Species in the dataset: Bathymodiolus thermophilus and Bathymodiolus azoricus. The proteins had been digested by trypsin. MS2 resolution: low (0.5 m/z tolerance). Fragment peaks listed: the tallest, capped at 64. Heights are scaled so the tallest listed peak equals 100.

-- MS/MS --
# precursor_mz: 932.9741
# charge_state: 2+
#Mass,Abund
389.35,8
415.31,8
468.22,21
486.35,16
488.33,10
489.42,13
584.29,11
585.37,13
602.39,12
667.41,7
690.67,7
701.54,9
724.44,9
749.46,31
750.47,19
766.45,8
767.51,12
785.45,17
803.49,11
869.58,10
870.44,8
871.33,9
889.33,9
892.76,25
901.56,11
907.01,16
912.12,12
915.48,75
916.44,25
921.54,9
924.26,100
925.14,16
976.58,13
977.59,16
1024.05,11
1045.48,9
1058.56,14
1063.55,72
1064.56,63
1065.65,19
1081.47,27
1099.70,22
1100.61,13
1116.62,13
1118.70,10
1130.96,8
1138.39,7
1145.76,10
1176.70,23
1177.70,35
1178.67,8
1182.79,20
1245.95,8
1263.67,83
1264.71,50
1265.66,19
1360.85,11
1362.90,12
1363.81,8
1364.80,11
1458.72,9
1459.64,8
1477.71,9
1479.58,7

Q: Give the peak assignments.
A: 389.35 (y3 +QNK) | 488.33 (y4 +V) | 749.46 (y6 +NF) | 976.58 (y8 +NI) | 1063.55 (y9 +S) | 1176.70 (y10 +L) | 1263.67 (y11 +S) | 1362.90 (y12 +V) | 602.39 (b6) | 889.33 (b9 +SLS) | 1116.62 (b11 +NI) | 415.31 (b4-NH3) | 486.35 (b5-NH3) | 584.29 (b6-H2O) | 585.37 (b6-NH3) | 785.45 (b8-NH3) | 1458.72 (b14-H2O) | 924.26 (prec-H2O^2) | 750.47 (y6 isotope) | 1264.71 (y11 isotope) | 1363.81 (y12 isotope) | 1459.64 (b14-H2O isotope)

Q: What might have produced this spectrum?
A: QSDTAVSLSNINFVQNK
Assignment confidence: 99%

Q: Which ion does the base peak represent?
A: The ion prec-H2O^2 gives the peak at m/z 924.26; it corresponds to the whole peptide after loss of water.

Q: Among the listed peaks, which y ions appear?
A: y3, y4, y6, y8, y9, y10, y11 and y12.

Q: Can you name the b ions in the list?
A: b6, b9 and b11.

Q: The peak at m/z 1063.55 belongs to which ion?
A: Ion y9 is the peak at m/z 1063.55: the last 9 residues (SNINFVQNK), charge 1+.